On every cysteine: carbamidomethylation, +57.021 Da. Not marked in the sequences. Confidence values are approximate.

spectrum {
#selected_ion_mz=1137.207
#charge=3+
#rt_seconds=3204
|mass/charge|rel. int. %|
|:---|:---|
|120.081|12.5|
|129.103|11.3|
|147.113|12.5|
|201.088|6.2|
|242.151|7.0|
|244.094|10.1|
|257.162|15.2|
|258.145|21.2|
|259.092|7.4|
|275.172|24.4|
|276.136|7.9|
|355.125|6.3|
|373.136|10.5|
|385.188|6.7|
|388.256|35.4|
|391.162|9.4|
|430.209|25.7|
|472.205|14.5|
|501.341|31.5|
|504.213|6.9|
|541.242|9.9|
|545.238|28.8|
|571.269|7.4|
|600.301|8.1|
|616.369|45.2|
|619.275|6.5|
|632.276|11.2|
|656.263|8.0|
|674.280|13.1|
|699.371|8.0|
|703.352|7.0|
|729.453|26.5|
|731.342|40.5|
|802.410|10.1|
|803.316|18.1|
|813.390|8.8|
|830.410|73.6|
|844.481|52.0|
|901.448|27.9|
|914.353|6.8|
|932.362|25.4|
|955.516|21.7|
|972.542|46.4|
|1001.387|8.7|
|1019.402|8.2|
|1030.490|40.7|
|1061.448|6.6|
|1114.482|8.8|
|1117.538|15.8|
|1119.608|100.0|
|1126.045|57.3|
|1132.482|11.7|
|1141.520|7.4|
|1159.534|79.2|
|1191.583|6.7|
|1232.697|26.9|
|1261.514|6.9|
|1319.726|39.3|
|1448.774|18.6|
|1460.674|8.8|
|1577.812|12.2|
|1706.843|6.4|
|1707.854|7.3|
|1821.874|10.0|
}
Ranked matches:
- MKEDQVVAEEPGFQDEEESLFQDIDLLQK (confident, 99%)
Mods: none; Elemental formula: C148H229N35O55S; Monoisotopic mass: 3408.5919 Da; Species: Homo sapiens; Residues the ladder does not order: M1-D4, P11-F13
Ions assigned:
120.081	imm(F)
129.103	y1-H2O
147.113	y1
201.088	int AE
242.151	int LQ
244.094	int DQ
257.162	y2-H2O
258.145	y2-NH3
259.092	int EE
275.172	y2
276.136	int FQ
355.125	int EDQ-H2O
373.136	int EDQ
388.256	y3
391.162	int FQD
430.209	int PGFQ
472.205	int EDQV
501.341	y4
504.213	b4
545.238	int PGFQD
571.269	b10-H2O²⁺
616.369	y5
632.276	b5
674.280	int PGFQDE
703.352	a6
729.453	y6
731.342	b6
802.410	a7
813.390	b7-NH3
830.410	b7
844.481	y7
901.448	b8
955.516	y8-NH3
972.542	y8
1030.490	b9
1117.538	y19-NH3²⁺
1119.608	y9
1126.045	y19²⁺
1141.520	b10-H2O
1159.534	b10
1232.697	y10
1319.726	y11
1448.774	y12
1460.674	b13
1577.812	y13
1706.843	y14
1707.854	y14 M+1
1821.874	y15

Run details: Species sampled: Homo sapiens. The protease here was trypsin. Frag. method: HCD.